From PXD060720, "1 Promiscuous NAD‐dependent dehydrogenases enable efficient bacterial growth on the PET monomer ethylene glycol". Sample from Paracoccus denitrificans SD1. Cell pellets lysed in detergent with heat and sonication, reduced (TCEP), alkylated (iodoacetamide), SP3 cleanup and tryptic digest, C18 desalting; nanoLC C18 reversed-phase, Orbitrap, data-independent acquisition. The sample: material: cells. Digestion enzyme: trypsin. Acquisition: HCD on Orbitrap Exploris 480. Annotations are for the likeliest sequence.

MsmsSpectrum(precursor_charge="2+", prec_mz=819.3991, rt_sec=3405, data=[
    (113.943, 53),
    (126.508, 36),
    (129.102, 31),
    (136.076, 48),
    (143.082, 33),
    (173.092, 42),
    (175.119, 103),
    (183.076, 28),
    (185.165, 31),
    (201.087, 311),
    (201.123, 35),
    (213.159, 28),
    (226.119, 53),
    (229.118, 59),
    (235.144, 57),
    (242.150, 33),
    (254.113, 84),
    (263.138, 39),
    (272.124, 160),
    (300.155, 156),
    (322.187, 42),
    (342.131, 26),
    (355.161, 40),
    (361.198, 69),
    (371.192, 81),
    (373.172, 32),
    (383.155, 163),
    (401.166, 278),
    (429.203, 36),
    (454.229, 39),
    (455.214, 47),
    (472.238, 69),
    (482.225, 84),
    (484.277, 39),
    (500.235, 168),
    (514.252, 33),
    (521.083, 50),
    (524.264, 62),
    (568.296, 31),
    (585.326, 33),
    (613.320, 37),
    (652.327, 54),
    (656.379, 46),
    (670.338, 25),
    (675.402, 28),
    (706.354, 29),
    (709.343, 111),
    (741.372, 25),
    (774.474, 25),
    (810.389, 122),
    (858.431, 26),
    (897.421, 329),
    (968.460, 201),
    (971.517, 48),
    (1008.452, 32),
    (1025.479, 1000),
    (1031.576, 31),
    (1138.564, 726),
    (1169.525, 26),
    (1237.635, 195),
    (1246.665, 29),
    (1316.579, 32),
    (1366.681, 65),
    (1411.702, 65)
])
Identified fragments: y1 (175.119) | y2 (361.198) | y3 (524.264) | y4 (652.327) | y5 (709.343) | y6 (810.389) | y7 (897.421) | y8 (968.460) | y9 (1025.479) | y10 (1138.564) | y11 (1237.635) | y12 (1366.681) | b2 (201.087) | b3 (272.124) | b4 (401.166) | b5 (500.235) | b6 (613.320) | b7 (670.338) | b8 (741.372) | y9-NH3 (1008.452) | b2-H2O (183.076) | b3-H2O (254.113) | b4-H2O (383.155) | b5-H2O (482.225) | a2 (173.092) | a4 (373.172) | a5 (472.238) | a6 (585.326) | internal-AA (143.082) | internal-VL-CO (185.165) | internal-EV-CO (201.123) | internal-VL (213.159) | internal-EV (229.118) | internal-LGA (242.150) | internal-AEV (300.155) | internal-AAEV (371.192) | imm. Y (136.076)
Proposed peptide: EAAEVLGASTGQYWR
P(correct): 99%
PTMs: none | Calculated mass: 1636.7845 Da | Share of listed intensity explained: 83% | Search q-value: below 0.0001 | Protein match: Binding-protein-dependent transport systems inner membrane component (Pden_0830, A1B098) | Protein positions: 190-204 | Taxon: Paracoccus denitrificans | Neutral mass: 1636.784 Da | Stretches of unproven order: E1-A2